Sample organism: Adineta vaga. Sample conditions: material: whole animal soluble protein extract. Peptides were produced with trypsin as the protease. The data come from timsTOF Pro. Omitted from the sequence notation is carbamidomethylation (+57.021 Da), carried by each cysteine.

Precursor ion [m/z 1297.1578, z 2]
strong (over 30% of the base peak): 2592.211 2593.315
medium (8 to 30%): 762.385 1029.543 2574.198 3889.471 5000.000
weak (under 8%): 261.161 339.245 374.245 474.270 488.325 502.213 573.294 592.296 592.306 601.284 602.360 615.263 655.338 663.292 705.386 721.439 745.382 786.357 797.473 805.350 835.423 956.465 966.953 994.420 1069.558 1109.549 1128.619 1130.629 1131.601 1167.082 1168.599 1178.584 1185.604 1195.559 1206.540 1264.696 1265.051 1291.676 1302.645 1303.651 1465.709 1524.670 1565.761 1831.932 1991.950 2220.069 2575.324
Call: IFLIDCPGIVYPAEDSESDIVLK - good
Modified residues: only the fixed ones | Monoisotopic mass: 2592.3033 Da | Mass error: -0.9 ppm | Bonds covered: 7 of 22 | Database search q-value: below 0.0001 | Protein: Nucleolar GTP-binding protein 2 (EDS130_LOCUS4555, A0A815V639) | Residues: 373-395 | Neutral mass: 2592.301 Da
Interpreted peaks:
261.161 b2
374.245 b3
602.360 b5
762.385 b6
1029.543 b9
1128.619 b10
1167.082 y21++
1291.676 b11
1302.645 y12
1465.709 y13
1831.932 y17
1991.950 y18
2220.069 y20
2593.315 p
Probable second peptide in the scan: AEVSDVANAVLDNADCIMLSGETAK, 2+, precursor 1297.10. Ions: b5 502.213, y6 592.296, b6 601.284, b10 956.465, b11 1069.558, y14 1524.670